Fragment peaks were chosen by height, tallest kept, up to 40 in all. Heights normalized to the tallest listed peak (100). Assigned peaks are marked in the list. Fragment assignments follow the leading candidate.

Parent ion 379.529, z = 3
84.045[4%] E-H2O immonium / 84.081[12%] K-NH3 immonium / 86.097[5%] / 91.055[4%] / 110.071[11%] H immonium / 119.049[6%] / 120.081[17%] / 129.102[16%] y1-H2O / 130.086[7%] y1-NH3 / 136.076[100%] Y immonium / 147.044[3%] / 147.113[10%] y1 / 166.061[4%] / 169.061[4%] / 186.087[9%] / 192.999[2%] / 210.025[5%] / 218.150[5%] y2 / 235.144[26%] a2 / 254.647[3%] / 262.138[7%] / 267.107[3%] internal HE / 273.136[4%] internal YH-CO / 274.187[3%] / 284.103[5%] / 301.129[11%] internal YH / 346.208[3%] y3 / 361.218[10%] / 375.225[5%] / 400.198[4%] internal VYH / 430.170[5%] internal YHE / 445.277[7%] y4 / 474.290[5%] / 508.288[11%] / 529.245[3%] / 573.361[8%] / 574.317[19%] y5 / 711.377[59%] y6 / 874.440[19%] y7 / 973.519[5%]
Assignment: YVYHEVQAK
Match probability: 0.99
Theoretical neutral mass: 1135.5662 Da
Intensity explained: 72%
Bonds covered: 7 of 8
Observed mass: 1135.565 Da

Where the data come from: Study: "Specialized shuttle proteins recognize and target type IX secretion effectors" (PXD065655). Source organism: Flavobacterium johnsoniae. Sample conditions: strain: CJ1827 (streptomycin-resistant derivative of ATCC 17061); material: cell lysate; medium: Casitone Yeast Extract (CYE); extract: anti-GFP co-immunoprecipitation after DSSO cross-linking. Proteolysis was carried out with trypsin. Mass spectrometer: Q Exactive Plus. These are deconvoluted peaks, so an ion of higher charge, the precursor included, can appear at its 1+ m/z.